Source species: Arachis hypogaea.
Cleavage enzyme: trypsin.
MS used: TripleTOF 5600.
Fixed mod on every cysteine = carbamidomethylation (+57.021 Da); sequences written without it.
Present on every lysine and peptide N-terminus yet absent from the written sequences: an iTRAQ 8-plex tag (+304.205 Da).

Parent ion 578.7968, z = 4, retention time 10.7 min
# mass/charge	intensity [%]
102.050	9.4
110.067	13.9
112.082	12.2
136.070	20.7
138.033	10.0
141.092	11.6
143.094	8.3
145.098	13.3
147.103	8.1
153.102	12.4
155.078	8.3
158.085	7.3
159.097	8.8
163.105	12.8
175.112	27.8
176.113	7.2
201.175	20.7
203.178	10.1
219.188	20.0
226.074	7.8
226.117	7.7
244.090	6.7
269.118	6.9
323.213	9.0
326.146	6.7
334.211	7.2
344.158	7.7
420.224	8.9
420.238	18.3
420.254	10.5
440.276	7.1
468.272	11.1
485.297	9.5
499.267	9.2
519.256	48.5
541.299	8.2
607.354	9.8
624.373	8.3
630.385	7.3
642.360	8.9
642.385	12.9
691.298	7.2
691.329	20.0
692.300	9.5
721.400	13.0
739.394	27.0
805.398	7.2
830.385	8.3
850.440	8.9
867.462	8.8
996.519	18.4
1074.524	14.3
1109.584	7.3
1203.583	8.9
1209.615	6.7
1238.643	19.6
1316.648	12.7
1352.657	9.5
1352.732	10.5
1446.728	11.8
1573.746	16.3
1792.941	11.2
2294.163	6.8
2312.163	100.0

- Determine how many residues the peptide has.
  Residues: 17.

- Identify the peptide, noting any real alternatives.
  YRNEELENLRGDGTGER [99%]

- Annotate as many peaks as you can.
  * 344.158 = y3-17
* 440.276 = a1
* 468.272 = b1
* 519.256 = y5
* 541.299 = b10^3
* 607.354 = b2-17
* 624.373 = b2
* 691.298 = y7
* 721.400 = b3-17
* 830.385 = y8-17
* 850.440 = b4-17
* 867.462 = b4
* 996.519 = b5
* 1074.524 = y10
* 1109.584 = b6
* 1203.583 = y11
* 1238.643 = b7
* 1316.648 = y12
* 1352.657 = b8